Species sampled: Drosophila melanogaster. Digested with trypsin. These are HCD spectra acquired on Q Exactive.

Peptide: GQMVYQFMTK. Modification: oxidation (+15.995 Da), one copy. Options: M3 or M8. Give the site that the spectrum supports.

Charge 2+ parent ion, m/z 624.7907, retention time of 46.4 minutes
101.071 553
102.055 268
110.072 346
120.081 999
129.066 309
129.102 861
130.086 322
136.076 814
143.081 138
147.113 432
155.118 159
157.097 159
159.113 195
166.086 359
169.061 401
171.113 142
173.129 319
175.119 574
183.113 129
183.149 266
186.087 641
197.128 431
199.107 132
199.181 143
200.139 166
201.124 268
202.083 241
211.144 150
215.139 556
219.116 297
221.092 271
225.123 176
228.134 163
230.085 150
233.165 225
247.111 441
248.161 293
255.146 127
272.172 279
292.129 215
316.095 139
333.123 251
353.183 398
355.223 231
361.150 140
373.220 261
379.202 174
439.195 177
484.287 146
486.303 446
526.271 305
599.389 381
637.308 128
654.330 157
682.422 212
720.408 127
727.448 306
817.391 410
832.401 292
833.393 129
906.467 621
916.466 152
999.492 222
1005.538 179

b3 at 333.123, y4 at 526.271 and y6 at 817.391 will fit M3 but will not fit M8. The site turns out to be M3: GQM(+15.99)VYQFMTK.

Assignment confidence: 99%
Fragment assignments:
101.071 → Imm-Q
120.081 → Imm-F
129.102 → y1-H2O
130.086 → y1-NH3
136.076 → Imm-Y
147.113 → y1
169.061 → b2-NH3
186.087 → b2
248.161 → y2
316.095 → b3-NH3
333.123 → b3
379.202 → y3
439.195 → int. YQF
526.271 → y4
637.308 → y5-NH3
654.330 → y5
817.391 → y6
916.466 → y7
999.492 → y8-CH4SO